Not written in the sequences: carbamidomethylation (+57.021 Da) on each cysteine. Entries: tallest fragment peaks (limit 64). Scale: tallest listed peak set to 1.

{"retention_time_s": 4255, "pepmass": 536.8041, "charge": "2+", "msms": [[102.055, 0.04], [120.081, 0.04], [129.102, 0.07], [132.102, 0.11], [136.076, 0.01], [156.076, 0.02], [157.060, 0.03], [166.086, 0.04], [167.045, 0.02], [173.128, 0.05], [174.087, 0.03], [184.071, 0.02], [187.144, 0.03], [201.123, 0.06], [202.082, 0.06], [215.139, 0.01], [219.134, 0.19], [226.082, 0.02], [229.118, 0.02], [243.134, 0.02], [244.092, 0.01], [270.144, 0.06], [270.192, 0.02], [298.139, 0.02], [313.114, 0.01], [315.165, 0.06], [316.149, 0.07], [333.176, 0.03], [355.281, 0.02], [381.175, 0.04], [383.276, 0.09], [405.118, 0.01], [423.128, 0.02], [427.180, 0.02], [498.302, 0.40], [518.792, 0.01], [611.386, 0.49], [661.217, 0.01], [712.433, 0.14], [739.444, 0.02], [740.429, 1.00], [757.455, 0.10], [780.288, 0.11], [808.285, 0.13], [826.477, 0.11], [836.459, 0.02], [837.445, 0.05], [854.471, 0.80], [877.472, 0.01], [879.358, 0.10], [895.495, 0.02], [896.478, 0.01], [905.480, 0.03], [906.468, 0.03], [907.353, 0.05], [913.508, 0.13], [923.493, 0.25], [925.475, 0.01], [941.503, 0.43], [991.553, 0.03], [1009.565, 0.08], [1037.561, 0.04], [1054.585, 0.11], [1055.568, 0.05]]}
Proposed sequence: RLLDLENSL [secure, 99%]
Mods: none
Elemental formula: C46H81N13O16
Explained intensity: 76%
Backbone bonds with an ion: 7 of 8
Precursor neutral mass: 1071.594 Da
Residues the ladder does not order: R1-L2
Fragment ions:
y1 +L 132.102
y2 +S 219.134
y3 +N 333.176
b2 +RL 270.192
b3 +L 383.276
b4 +D 498.302
b5 +L 611.386
b6 +E 740.429
b7 +N 854.471
b8 +S 941.503
y2-H2O 201.123
y3-H2O 315.165
y3-NH3 316.149
b7-H2O 836.459
b7-NH3 837.445
b8-H2O 923.493
a3 355.281
a6 712.433
a7 826.477
a8 913.508
int. NS-CO 174.087
int. NS-H2O 184.071
int. NS 202.082
int. LE-CO 215.139
int. EN-H2O 226.082
int. LD 229.118
int. LE 243.134
int. EN 244.092
imm E 102.055

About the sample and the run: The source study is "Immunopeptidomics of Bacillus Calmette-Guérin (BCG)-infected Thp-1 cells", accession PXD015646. Experimental condition: organism: Homo sapiens infected with Mycobacterium bovis BCG; strain: THP-1; material: macrophage-like cells (PMA-differentiated); treatment: infection with BCG-GFP; extract: HLA class I-bound peptides (W6/32 immunoprecipitation); fraction: pooled even HPLC fractions. Undigested sample; no protease applied. The mass spectrometer used for acquisition was Orbitrap Fusion Lumos.